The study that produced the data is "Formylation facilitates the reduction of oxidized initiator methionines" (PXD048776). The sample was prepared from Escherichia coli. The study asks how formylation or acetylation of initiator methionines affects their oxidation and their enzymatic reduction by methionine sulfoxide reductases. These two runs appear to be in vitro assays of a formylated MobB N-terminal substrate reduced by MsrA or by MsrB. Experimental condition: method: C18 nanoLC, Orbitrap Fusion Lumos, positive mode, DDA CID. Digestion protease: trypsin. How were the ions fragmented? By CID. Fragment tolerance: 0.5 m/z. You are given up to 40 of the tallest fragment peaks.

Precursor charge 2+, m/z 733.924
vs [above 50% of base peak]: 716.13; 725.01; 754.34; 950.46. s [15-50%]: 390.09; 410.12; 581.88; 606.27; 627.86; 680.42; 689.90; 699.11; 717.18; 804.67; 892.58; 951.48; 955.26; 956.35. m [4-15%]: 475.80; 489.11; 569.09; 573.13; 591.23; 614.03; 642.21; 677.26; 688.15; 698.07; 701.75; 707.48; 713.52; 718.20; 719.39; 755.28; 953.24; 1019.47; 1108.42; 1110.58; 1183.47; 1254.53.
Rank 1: no confident match